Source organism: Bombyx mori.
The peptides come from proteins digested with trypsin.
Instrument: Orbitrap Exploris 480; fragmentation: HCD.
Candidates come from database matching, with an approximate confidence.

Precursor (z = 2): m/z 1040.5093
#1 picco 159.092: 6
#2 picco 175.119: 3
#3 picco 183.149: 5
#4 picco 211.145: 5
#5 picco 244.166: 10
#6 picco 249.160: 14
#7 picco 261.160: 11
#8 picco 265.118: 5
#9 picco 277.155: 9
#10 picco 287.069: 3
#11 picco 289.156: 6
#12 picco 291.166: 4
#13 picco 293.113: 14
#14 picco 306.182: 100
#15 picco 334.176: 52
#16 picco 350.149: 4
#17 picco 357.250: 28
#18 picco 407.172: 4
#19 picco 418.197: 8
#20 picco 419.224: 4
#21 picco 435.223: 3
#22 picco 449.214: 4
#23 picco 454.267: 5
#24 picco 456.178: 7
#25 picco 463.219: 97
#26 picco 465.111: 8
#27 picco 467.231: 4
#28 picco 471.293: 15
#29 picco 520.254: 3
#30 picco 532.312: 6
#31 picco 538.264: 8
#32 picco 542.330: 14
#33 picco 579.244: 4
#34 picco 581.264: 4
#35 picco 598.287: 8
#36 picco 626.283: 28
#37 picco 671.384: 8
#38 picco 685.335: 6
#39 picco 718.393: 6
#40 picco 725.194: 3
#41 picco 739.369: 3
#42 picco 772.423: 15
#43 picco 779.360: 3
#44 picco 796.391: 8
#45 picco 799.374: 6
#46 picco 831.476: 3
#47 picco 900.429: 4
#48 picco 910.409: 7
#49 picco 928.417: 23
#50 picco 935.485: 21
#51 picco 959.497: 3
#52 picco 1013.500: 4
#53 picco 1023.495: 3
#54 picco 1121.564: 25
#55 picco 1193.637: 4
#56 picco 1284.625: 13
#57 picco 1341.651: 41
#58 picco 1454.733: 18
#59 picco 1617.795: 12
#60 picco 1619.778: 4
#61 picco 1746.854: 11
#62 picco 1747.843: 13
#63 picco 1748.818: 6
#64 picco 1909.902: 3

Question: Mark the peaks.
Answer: 159.092 (imm(W)), 183.149 (PL-CO internal), 211.145 (PL internal), 249.160 (YL-CO internal), 265.118 (YT internal), 277.155 (YL internal), 293.113 (YE internal), 306.182 (a2), 334.176 (b2), 350.149 (YW internal), 357.250 (y3), 407.172 (GYW internal), 435.223 (a3), 454.267 (y4-NH3), 456.178 (YEY internal), 463.219 (b3), 471.293 (y4), 520.254 (LGYW internal), 542.330 (y5), 598.287 (a4), 626.283 (b4), 739.369 (b5), 772.423 (y7), 796.391 (b6), 935.485 (y8), 1121.564 (y9), 1284.625 (y10), 1341.651 (y11), 1454.733 (y12), 1617.795 (y13), 1746.854 (y14), 1747.843 (y14 isotope), 1909.902 (y15)

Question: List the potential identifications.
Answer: [Carbamidomethyl]-LYEYLGYWYTEANPLK
Confidence: highly likely, 85%

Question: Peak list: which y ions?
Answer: y3, y4, y5, y7, y8, y9, y10, y11, y12, y13, y14 and y15.

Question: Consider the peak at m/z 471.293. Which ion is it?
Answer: m/z 471.293 = y4; the last 4 residues (NPLK), charge 1+.

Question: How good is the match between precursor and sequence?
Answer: With a calculated m/z of 1040.5067, the error comes to +2.5 ppm.